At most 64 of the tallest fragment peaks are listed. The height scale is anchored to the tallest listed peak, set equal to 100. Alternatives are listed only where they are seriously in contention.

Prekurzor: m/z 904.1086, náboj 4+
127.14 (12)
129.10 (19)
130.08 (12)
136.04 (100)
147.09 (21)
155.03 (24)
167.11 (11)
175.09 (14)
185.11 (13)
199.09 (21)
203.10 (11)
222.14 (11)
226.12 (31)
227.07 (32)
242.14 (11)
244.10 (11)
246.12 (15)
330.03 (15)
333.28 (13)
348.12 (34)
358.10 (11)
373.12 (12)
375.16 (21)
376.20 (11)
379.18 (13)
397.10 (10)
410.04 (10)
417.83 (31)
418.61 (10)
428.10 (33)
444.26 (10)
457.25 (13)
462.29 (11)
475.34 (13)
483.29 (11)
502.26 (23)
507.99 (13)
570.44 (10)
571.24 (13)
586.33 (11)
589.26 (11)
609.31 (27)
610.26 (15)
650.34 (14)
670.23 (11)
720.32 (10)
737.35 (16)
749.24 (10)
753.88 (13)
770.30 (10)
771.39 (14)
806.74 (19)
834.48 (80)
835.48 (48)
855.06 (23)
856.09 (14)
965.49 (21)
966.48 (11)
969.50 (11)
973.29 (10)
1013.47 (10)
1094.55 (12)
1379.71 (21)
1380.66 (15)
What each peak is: nothing assigned
Sequence: not identified

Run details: Sample organism: Mus musculus. Instrument: Orbitrap Fusion Lumos. Fragment masses are of low resolution, good to about 0.5 m/z.